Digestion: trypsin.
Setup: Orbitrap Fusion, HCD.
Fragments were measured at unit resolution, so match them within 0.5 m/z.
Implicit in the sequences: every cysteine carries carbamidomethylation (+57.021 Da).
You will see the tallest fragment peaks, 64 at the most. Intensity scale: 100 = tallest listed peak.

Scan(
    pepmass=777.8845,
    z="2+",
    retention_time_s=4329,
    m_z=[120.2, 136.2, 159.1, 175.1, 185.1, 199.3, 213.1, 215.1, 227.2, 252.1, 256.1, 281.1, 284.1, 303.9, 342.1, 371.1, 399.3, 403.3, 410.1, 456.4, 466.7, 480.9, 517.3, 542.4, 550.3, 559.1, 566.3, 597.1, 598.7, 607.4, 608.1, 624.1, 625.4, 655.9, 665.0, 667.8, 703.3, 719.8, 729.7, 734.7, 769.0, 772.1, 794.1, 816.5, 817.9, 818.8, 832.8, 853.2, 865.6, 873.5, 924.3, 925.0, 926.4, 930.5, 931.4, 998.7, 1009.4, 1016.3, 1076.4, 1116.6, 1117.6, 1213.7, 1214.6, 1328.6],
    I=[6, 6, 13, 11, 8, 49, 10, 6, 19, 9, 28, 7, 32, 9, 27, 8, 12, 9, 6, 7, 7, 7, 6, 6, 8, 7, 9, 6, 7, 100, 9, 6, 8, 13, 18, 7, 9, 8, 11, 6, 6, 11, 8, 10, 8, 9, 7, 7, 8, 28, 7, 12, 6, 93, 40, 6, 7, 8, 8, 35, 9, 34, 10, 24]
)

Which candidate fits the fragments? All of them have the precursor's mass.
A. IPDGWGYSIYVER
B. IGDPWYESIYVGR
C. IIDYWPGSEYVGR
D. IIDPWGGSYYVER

Choice D (IIDPWGGSYYVER). b and y ion matches: 4 for A, 2 for B, 7 for C and 17 for D.

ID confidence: confident, 99%
Peaks accounted for:
136.2,Imm-Y
159.1,Imm-W
175.1,y1
199.3,a2
227.2,b2
342.1,b3
403.3,y3
559.1,y9++
566.3,y4
607.4,b5-H2O or y10++
625.4,b5
655.9,y11-H2O++
665.0,y11++
769.0,prec-H2O++
816.5,y6
873.5,y7
930.5,y8
931.4,y8 M+1
1116.6,y9
1117.6,y9 M+1
1213.7,y10
1214.6,y10 M+1
1328.6,y11